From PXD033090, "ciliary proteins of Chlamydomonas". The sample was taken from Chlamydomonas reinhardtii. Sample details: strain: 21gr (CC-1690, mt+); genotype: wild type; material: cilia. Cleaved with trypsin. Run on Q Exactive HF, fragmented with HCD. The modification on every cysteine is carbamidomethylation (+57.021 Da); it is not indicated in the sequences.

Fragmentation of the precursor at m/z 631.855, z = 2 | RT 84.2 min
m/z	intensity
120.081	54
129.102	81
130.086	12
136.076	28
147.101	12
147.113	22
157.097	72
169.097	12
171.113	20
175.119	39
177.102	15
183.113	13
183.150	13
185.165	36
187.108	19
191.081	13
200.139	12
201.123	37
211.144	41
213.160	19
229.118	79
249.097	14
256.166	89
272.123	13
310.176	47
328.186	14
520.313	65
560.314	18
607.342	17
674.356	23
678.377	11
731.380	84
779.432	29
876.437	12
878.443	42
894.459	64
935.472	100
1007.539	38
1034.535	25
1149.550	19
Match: GVVLN[Deamidated]TASPIYK 99%
PTMs: deamidation on N5
Molecular formula: C58H95N13O18
Calculated mass: 1261.6918 Da
Share of listed intensity explained: 60%
Bonds covered: 9 of 11
Measured neutral mass: 1261.695 Da
Order taken from the database: G1-V2, P9-I10
Labelled peaks:
120.081	54	?
129.102	81	a2
130.086	12	y1-NH3
136.076	28	Imm-Y
147.101	12	?
147.113	22	y1
157.097	72	b2
169.097	12	?
171.113	20	?
175.119	39	?
177.102	15	?
183.113	13	?
183.150	13	internal PI-CO
185.165	36	internal VL-CO
187.108	19	?
191.081	13	?
200.139	12	?
201.123	37	internal LN[Deamidated]-CO
211.144	41	internal PI
213.160	19	internal VL
229.118	79	internal LN[Deamidated]
249.097	14	?
256.166	89	b3
272.123	13	?
310.176	47	y2
328.186	14	internal VLN[Deamidated]
520.313	65	y4
560.314	18	?
607.342	17	y5
674.356	23	?
678.377	11	y6
731.380	84	?
779.432	29	y7
876.437	12	y8-H2O
878.443	42	?
894.459	64	y8
935.472	100	?
1007.539	38	y9
1034.535	25	?
1149.550	19	?